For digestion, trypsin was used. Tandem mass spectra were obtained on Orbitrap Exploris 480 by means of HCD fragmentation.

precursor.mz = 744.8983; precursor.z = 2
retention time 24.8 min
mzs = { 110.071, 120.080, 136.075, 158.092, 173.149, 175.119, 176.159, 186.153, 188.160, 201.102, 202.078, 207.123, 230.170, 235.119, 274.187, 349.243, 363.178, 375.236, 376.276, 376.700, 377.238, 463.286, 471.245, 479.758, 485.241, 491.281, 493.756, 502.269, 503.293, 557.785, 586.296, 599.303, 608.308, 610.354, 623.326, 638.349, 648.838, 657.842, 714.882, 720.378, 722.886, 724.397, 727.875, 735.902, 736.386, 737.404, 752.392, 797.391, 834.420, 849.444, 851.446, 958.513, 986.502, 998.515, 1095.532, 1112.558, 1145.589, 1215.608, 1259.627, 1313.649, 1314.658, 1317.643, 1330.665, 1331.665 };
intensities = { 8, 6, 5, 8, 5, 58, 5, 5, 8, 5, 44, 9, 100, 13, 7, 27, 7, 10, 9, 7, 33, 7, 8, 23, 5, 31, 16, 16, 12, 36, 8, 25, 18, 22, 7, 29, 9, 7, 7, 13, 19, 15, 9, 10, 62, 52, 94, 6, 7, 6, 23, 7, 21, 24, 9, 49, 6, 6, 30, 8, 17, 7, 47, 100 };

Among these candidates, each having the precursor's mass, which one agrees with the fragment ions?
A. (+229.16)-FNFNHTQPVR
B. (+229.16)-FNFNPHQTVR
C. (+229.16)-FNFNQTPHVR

(+229.16)-FNFNPHQTVR, labeled B.

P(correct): 0.99
Marked peaks:
230.170 intact tag
752.392 b4
736.386 precursor-NH3 2+
175.119 y1
737.404 y6
1112.558 y9
557.785 b7 2+
377.238 b1
491.281 b2
638.349 b3
349.243 a1
599.303 b8-H2O 2+
998.515 y8
851.446 y7
610.354 a3
986.502 b6
608.308 b8 2+
493.756 b6 2+
724.397 a4
235.119 internal-PH
720.378 y6-NH3
503.293 y4
375.236 y3
648.838 b9-H2O 2+
207.123 internal-PH-CO
1095.532 y9-NH3
158.092 y1-NH3
110.071 H immonium
363.178 internal-PHQ
657.842 b9 2+
958.513 a6
834.420 y7-NH3
274.187 y2
463.286 a2
623.326 y5-NH3
1215.608 b8
849.444 b5
120.080 F immonium
485.241 b6-NH3 2+